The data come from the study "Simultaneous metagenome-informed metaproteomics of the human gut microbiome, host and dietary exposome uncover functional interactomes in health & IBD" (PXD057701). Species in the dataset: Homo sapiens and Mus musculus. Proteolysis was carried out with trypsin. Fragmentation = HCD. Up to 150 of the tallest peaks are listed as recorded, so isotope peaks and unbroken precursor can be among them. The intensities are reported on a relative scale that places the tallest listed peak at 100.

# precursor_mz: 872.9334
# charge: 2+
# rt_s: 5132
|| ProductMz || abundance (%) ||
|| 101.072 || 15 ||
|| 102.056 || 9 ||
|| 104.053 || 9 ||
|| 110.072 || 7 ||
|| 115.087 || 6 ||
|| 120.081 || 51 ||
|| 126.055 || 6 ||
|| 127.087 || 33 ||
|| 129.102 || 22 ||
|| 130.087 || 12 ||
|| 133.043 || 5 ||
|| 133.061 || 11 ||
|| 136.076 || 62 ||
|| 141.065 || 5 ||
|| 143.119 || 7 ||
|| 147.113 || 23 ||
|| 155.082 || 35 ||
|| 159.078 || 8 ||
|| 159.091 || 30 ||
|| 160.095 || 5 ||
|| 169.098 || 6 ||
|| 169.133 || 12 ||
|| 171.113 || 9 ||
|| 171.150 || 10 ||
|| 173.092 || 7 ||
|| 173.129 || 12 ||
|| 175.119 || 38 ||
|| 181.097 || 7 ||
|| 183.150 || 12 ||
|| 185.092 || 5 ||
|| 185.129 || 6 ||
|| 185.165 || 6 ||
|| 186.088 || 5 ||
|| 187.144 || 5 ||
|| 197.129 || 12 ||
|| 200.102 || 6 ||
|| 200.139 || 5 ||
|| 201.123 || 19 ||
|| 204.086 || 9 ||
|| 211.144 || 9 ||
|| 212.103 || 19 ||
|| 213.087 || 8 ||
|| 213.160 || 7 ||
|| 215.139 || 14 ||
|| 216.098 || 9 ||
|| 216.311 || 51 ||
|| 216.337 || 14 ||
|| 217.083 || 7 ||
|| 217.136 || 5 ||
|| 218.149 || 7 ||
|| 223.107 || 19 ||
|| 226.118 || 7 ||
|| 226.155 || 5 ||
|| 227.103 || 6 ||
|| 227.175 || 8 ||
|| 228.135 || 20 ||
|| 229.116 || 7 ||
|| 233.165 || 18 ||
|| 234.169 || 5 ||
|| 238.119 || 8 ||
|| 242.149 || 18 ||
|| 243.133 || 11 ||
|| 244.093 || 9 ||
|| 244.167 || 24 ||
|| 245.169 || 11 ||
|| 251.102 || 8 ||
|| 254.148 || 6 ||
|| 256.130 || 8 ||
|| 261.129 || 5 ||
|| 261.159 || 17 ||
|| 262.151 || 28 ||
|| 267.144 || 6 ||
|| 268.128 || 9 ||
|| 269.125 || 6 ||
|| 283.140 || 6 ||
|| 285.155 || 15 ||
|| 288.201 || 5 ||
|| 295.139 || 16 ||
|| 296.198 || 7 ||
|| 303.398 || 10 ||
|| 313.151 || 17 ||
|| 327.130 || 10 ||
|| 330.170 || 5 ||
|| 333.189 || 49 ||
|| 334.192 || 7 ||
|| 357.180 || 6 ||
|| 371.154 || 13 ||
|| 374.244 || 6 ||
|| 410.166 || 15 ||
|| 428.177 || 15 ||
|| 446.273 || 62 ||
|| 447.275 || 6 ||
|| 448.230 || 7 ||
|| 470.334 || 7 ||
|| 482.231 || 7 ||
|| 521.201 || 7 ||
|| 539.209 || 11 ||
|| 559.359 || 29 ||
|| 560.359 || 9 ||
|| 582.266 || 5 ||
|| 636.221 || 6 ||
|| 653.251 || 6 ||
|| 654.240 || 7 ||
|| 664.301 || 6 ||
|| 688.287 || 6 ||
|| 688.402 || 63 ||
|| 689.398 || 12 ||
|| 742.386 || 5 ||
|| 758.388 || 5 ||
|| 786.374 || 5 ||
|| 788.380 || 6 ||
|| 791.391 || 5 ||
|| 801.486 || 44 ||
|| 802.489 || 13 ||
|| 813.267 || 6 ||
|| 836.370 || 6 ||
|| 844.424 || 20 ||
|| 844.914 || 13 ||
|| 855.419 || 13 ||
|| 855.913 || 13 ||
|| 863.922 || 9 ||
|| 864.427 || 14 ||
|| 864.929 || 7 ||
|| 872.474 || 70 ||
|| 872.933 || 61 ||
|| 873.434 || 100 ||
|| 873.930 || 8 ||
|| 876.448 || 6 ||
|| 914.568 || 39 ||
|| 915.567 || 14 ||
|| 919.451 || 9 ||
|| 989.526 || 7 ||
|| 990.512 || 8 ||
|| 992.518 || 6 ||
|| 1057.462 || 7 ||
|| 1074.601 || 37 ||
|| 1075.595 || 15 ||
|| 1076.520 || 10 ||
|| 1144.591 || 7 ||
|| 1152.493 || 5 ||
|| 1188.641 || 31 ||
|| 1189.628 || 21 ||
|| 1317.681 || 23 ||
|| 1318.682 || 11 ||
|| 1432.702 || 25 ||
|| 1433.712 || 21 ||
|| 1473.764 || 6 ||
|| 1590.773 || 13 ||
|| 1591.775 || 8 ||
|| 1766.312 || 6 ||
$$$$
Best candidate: GPGTDENC(+57.02)LIEILASR
Confidence: 99%
Modified residues: carbamidomethylation on C8
Precursor mass error: +3.5 ppm
Explained intensity: 51%
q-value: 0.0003
Species: Mus musculus
Measured neutral mass: 1743.852 Da
Interpreted peaks:
102.056 imm E
127.087 a(2)
133.043 imm C(cam)
141.065 GT-H2O internal
155.082 b(2)
159.078 GT internal
175.119 y(1)
185.129 LA internal
212.103 b(3)
215.139 IE-CO internal
216.098 EN-CO internal
217.083 TD internal
227.175 LI internal
238.119 PGT-H2O internal
243.133 IE internal
244.093 EN internal
256.130 PGT internal
262.151 y(2)
285.155 a(4)
295.139 b(4)-H2O
313.151 b(4)
333.189 y(3)
334.192 y(3) isotope
371.154 PGTD internal
410.166 b(5)-H2O
428.177 b(5)
446.273 y(4)
447.275 y(4) isotope
539.209 b(6)-H2O
559.359 y(5)
560.359 y(5) isotope
653.251 b(7)-H2O
654.240 b(7)-NH3
688.402 y(6)
758.388 y(13)-H2O++
801.486 y(7)
802.489 y(7) isotope
844.424 y(15)++
863.922 parent-H2O++
864.427 parent-NH3++
864.929 parent-NH3++ isotope
872.933 parent++
873.434 parent++ isotope
873.930 parent++ 2nd isotope
914.568 y(8)
915.567 y(8) isotope
1057.462 b(10)
1074.601 y(9)
1075.595 y(9) isotope
1188.641 y(10)
1317.681 y(11)
1318.682 y(11) isotope
1432.702 y(12)
1433.712 y(12) isotope
1590.773 y(14)
1591.775 y(14) isotope